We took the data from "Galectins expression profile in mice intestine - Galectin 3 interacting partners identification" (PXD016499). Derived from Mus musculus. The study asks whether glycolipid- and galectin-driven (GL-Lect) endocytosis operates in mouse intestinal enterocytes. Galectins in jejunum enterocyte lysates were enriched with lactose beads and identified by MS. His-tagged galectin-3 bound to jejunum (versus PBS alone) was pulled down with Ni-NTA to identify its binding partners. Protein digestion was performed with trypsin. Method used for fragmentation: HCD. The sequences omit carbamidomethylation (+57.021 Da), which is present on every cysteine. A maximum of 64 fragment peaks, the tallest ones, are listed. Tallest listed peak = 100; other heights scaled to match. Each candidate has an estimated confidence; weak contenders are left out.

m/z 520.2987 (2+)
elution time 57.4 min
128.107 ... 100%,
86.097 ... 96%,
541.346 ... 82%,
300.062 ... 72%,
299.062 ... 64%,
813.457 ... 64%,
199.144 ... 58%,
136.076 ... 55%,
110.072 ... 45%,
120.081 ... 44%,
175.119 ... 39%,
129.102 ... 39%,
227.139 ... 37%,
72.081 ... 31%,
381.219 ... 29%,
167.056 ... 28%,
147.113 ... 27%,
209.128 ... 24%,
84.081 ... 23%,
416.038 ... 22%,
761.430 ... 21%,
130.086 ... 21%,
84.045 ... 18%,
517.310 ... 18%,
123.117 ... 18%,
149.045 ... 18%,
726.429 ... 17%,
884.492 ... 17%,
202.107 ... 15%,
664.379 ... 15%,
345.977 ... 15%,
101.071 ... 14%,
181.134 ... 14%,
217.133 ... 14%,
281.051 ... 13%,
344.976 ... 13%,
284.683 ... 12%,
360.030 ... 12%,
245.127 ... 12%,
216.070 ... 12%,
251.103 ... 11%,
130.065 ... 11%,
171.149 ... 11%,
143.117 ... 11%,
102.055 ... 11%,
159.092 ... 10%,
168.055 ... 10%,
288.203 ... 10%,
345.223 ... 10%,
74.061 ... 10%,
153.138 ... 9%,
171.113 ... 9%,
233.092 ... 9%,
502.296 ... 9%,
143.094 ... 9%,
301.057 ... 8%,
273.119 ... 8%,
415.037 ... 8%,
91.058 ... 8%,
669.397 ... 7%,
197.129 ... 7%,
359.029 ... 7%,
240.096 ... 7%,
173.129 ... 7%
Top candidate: [Acetyl]-LASGQPVGLR, 75%
Explained peaks:
* 128.107 = a1
* 86.097 = Imm-L/I
* 541.346 = y5
* 813.457 = y8
* 199.144 = a2
* 175.119 = y1
* 227.139 = b2
* 72.081 = Imm-V
* 209.128 = b2-H2O
* 84.045 = Imm-Q-NH3
* 726.429 = y7
* 884.492 = y9
* 101.071 = Imm-Q
* 288.203 = y2
* 345.223 = y3
* 273.119 = internal-SGQ
* 669.397 = y6